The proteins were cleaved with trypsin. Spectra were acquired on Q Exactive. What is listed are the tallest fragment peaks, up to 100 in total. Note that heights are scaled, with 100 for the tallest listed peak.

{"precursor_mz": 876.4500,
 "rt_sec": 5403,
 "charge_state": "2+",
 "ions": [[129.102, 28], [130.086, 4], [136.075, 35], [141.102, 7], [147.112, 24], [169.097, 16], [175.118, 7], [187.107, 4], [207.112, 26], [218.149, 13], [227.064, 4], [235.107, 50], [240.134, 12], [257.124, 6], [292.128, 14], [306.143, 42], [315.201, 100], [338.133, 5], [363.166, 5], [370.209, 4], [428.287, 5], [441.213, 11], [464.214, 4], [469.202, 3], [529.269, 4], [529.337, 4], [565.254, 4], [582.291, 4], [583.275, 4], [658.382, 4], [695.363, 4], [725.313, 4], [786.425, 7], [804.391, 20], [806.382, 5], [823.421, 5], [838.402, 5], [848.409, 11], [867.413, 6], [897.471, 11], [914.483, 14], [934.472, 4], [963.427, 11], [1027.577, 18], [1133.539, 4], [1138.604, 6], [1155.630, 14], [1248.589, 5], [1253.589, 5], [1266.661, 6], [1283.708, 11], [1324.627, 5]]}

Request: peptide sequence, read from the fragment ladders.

The precursor, m/z 876.4500 with charge state 2+, has neutral mass 1750.885 Da.

Beginning at water plus a proton (19.018), read the y ions from the C-terminus:
y1 147.112: +128.094 = K
y2 218.149: +71.037 = A
y3 315.201: +97.052 = P
y4 428.287: +113.086 = L/I
y5 529.337: +101.050 = T
y6 658.382: +129.045 = E
y7 786.425: +128.043 = Q
y8 914.483: +128.058 = Q
y9 1027.577: +113.094 = L/I
y10 1155.630: +128.053 = Q
y11 1283.708: +128.078 = Q
Step from the last y ion to MH+: 468.18 = an unread stretch

b series, read from the N-terminus, starting from a proton (1.007):
b2 235.107: +234.100 = possibly A + Y, or F + S, or H + P
b3 306.143: +71.036 = A
b4 469.202: +163.059 = Y
b6 725.313: +256.111 = perhaps Q + Q
b7 838.402: +113.089 = L/I
b? 1324.627: +486.225 = an unread stretch

Sequence with mass gaps: [234.100]AYQQLQQETLPAK. Read L as L or I.

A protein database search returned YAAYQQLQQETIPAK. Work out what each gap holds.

234.100 Da is YA, whose residues add up to 234.100.
Total: 1750.889 Da calculated, 1750.885 Da from the precursor.

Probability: 99%
Fragment matches:
ion	m/z
y1-H2O	129.10
y1-NH3	130.09
imm. Y	136.08
internal PA-CO	141.10
y1	147.11
internal PA	169.10
a2	207.11
y2	218.15
b2	235.11
internal QQ	257.12
internal YQ	292.13
b3	306.14
y3	315.20
internal AYQ	363.17
internal QQL	370.21
y4	428.29
a4	441.21
b4	469.20
y5	529.34
y6	658.38
b6	725.31
y7	786.43
b7	838.40
y8-NH3	897.47
y8	914.48
y9	1027.58
y10-NH3	1138.60
y10	1155.63
y11-NH3	1266.66
y11	1283.71
b11	1324.63